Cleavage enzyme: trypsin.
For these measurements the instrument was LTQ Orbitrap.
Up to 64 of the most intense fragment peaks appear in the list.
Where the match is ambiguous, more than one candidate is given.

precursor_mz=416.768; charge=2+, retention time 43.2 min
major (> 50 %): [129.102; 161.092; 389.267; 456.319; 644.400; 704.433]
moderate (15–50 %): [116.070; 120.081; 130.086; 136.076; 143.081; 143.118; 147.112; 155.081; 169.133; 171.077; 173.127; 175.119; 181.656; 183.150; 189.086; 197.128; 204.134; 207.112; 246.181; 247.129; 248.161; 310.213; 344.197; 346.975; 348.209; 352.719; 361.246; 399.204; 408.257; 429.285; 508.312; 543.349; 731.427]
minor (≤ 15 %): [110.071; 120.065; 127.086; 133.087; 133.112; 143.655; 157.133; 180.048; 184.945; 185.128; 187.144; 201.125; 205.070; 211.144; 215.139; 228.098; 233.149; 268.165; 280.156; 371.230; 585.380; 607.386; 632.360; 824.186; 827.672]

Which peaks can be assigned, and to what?
immonium F 120.081, y1-18 129.102, y1-17 130.086, y1 147.112, y2 248.161, int. PVF 344.197, y6^2 352.719, y3 361.246, precursor-17^2 408.257, y4 508.312, b5 585.380, y5 607.386, y6 704.433

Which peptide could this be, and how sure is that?
KPVFLTK
Certainty: almost certain
Probably co-isolated: TSTSPIVK (2+, m/z 416.74): b2 189.086, y2 246.181, y4 456.319, y5 543.349, y6 644.400, y7 731.427